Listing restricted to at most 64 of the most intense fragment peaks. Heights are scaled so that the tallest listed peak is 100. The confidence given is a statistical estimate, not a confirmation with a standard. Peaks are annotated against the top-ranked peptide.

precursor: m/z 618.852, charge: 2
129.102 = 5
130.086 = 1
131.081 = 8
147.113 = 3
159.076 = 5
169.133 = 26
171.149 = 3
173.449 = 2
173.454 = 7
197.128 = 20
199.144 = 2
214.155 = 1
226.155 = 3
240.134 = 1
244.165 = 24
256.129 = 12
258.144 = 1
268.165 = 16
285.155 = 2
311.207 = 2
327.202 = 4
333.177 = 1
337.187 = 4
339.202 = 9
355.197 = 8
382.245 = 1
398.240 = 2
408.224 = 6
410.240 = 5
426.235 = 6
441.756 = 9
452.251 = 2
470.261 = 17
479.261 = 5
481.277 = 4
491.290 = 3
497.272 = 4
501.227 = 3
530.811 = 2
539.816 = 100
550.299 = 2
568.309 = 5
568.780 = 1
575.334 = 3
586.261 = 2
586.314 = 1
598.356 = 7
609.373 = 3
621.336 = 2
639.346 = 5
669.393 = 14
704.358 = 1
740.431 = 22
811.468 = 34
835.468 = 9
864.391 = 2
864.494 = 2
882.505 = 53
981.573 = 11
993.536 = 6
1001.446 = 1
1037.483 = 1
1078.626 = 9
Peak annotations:
147.113,y1
244.165,y2
470.261,y4
598.356,y5
669.393,y6
740.431,y7
811.468,y8
882.505,y9
441.756,y9^2+
981.573,y10
491.290,y10^2+
1078.626,y11
539.816,y11^2+
575.334,y12^2+
159.076,b2
256.129,b3
355.197,b4
426.235,b5
497.272,b6
568.309,b7
639.346,b8
864.494,b10
993.536,b11
129.102,y1-H2O
130.086,y1-NH3
226.155,y2-H2O
452.251,y4-H2O
530.811,y11-H2O^2+
337.187,b4-H2O
408.224,b5-H2O
479.261,b6-H2O
550.299,b7-H2O
621.336,b8-H2O
131.081,a2
327.202,a4
398.240,a5
169.133,internal PV-CO
197.128,internal PV
268.165,internal APV
285.155,internal AAAA
339.202,internal APVA
410.240,internal PVAAA
481.277,internal PVAAAA
Likeliest peptide: SAPVAAAAKPEPK
Match confidence: high
Runners-up: none close
PTMs: none | Matched intensity: 91% | Cleavages seen: 12 of 12 | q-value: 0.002 | From protein: Outer membrane peptidoglycan-binding protein (SMUL_2633, A0AA86ANZ5) | Residues: 175-187 | Species: Sulfurospirillum multivorans | Neutral mass: 1235.689 Da | Residues the ladder does not order: none

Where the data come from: The study's record names Sulfurospirillum multivorans and Sulfurospirillum cavolei NBRC 109482. Proteins were cut into peptides with trypsin. Which instrument and fragmentation? Orbitrap Fusion and HCD.